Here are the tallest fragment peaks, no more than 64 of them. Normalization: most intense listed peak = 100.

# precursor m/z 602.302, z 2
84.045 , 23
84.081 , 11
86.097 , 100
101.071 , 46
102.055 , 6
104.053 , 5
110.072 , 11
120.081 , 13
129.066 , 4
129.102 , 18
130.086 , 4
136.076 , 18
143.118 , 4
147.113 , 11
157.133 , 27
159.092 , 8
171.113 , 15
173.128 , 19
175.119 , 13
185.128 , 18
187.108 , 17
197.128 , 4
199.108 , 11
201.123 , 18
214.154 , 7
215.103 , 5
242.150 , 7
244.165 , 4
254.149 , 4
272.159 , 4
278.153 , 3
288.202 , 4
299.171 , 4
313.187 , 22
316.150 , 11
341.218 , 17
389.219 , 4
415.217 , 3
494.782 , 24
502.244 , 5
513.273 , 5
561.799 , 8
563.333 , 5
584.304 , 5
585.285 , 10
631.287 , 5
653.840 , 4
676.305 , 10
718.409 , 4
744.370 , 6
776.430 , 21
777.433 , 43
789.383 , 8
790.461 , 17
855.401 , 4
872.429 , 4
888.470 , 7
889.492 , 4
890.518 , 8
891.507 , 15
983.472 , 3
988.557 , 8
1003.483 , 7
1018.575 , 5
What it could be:
- SIDVNKQDER | probable, 90%
Calculated monoisotopic mass: 1202.5891 Da
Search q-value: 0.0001
Taxon: Mus musculus
Measured neutral mass: 1202.589 Da
Order taken from the database: S1-I2, N5-E9
Fragment annotation:
* 84.045 = immonium E-H2O
* 84.081 = immonium K-NH3
* 86.097 = immonium L/I
* 101.071 = immonium Q
* 102.055 = immonium E
* 173.128 = a2
* 175.119 = y1
* 201.123 = b2
* 316.150 = b3
* 415.217 = b4
* 502.244 = y8++
* 789.383 = y6
* 1003.483 = y8

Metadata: Organisms in this study: Homo sapiens and Mus musculus. Proteolytic enzyme: trypsin. Acquisition instrument: Q Exactive.